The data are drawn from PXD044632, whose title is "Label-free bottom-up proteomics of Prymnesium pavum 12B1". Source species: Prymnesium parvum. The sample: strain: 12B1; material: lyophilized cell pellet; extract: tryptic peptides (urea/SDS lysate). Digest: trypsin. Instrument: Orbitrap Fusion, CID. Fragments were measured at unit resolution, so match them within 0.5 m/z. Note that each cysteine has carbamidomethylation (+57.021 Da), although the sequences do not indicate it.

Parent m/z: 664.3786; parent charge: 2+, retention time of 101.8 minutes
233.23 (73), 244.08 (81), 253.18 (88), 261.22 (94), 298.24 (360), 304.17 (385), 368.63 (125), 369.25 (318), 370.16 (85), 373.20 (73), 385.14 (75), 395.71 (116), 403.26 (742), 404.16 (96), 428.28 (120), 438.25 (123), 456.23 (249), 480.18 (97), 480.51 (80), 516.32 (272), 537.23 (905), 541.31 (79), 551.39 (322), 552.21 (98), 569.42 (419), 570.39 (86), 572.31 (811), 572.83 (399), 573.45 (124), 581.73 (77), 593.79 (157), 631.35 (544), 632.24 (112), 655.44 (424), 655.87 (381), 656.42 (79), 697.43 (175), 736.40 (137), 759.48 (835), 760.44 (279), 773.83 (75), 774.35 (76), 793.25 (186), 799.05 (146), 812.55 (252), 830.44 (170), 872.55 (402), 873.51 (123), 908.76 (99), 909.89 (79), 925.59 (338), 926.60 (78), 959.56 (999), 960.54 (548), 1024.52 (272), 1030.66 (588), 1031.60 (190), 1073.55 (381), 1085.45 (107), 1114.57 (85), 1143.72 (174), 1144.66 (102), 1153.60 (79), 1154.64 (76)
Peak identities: y2 +ER at 304.17; y3 +V at 403.26; y4 +I at 516.32; y5 +D at 631.35; y6 +Q at 759.48; y7 +L at 872.55; y8 +S at 959.56; y8++ at 480.51; y9 +A at 1030.66; y10 +L at 1143.72; y10++ at 572.31; b3 +AIL at 298.24; b4 +A at 369.25; b5 +S at 456.23; b6 +L at 569.42; b7 +Q at 697.43; b8 +D at 812.55; b9 +I at 925.59; b10 +V at 1024.52; b11 +E at 1153.60; y3-H2O at 385.14; b5-H2O at 438.25; b6-H2O at 551.39; a5 at 428.28; a6 at 541.31; parent-H2O++ at 655.44; b4 M+1 at 370.16; y3 M+1 at 404.16; b6-H2O M+1 at 552.21; b6 M+1 at 570.39; y5 M+1 at 632.24; y6 M+1 at 760.44; y7 M+1 at 873.51; b9 M+1 at 926.60; y8 M+1 at 960.54; y9 M+1 at 1031.60; y10 M+1 at 1144.66
Proposed peptide: AILASLQDIVER (0.99)
Modified residues: none
Formula: C58H102N16O19
Calculated monoisotopic mass: 1326.7507 Da
Error: -6.1 ppm
Intensity explained: 71%
Source protein: TIR domain-containing protein (AB1Y20_005755, A0AB34J0N1)
Location: 1160-1171
Measured neutral mass: 1326.743 Da